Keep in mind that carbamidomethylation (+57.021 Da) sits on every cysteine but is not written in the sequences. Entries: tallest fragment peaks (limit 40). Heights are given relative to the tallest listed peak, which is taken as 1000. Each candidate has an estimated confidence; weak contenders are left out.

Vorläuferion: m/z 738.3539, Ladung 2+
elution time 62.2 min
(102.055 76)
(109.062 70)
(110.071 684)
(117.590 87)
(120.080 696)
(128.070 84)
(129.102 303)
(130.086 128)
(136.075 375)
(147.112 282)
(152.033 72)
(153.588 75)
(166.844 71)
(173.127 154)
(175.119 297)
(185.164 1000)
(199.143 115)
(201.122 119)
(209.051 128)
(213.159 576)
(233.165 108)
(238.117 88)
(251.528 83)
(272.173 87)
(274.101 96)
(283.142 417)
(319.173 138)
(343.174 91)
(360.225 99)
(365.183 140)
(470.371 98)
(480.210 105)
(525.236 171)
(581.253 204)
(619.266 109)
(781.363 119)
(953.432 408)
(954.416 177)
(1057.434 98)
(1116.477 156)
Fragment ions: y1 147.112 | y3 365.183 | y4 480.210 | y5 581.253 | y7 781.363 | y9 953.432 | y10 1116.477 | b2 213.159 | b3 360.225 | y1-H2O 129.102 | y1-NH3 130.086 | a2 185.164 | internal TV-CO 173.127 | internal TV 201.122 | internal GDT 274.101 | immonium F 120.080 | immonium Y 136.075
Likeliest peptide: VIFYGDTVTDSMK
Match probability: 0.99
PTMs: none; Molecular formula: C66H102N14O22S; Mass error: -5.5 ppm; Share of listed intensity explained: 59%; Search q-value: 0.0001; Neutral mass: 1474.693 Da; Order taken from the database: V1-I2, G5-D6, T7-V8, S11-M12

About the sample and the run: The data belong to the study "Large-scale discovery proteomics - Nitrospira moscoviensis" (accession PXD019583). The analysed material came from Nitrospira moscoviensis. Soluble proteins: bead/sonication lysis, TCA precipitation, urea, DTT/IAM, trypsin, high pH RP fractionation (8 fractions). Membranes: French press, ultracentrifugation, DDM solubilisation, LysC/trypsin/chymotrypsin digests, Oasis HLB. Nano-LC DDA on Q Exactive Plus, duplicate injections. The peptides come from proteins digested with trypsin.